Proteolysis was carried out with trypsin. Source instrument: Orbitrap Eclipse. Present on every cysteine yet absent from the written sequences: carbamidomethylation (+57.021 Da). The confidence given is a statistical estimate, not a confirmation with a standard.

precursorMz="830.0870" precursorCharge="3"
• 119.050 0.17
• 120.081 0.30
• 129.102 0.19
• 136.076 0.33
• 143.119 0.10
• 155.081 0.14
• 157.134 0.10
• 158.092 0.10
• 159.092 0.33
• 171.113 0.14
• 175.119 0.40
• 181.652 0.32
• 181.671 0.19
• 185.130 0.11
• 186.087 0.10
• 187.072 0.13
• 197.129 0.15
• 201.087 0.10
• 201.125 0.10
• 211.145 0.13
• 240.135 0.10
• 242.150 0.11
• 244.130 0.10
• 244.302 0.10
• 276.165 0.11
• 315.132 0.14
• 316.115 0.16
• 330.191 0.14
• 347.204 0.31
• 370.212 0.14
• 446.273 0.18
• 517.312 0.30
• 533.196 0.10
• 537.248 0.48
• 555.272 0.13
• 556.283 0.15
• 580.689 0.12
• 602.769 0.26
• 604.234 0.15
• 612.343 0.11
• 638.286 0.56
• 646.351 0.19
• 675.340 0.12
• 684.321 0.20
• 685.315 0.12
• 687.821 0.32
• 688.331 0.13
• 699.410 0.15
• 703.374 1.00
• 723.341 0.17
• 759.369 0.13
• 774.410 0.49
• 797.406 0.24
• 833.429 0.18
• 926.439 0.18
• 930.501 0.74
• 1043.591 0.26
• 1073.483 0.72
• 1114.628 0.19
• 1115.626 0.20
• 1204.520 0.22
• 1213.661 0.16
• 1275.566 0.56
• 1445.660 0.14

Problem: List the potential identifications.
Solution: GPLTDAEIEM(+15.99)MAVALVGAGEAVATR
Match confidence: 0.90
Alternatives: GPLTDAEIEMM(+15.99)AVALVGAGEAVATR (0.05)
The peaks do not settle the modification site.

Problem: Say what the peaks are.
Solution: y1 +R (175.119) | y2 +T (276.165) | y3 +A (347.204) | y4 +V (446.273) | y5 +A (517.312) | y6 +E (646.351) | y7 +G (703.374) | y8 +A (774.410) | y10 +VG (930.501) | y11 +L (1043.591) | y12 +A (1114.628) | b2 +GP (155.081) | b6 (555.272) | b7 +E (684.321) | b8 +I (797.406) | b9 +E (926.439) | b10 +M(+15.99) (1073.483) | b11 +M (1204.520) | b12 +A (1275.566) | b14 +VA (1445.660) | y1-NH3 (158.092) | int(AV-CO) (143.119) | int(AL-CO) (157.134) | int(AV) (171.113) | int(AL) (185.130) | int(GAG) (186.087) | int(DA) (187.072) | int(AE) (201.087) | int(PL) (211.145) | int(AVA) (242.150) | int(GAGE) (315.132) | int(DAE) (316.115) | y12+i (1115.626)

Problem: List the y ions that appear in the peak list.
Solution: y1, y2, y3, y4, y5, y6, y7, y8, y10, y11 and y12.

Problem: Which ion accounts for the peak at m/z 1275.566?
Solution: The identity of the m/z 1275.566 peak is b12: the first 12 residues (GPLTDAEIEMMA), charge 1+.

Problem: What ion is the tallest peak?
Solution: For m/z 703.374, the assignment is y7: the last 7 residues (GEAVATR), charge 1+.

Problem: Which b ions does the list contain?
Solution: b2, b6, b7, b8, b9, b10, b11, b12 and b14.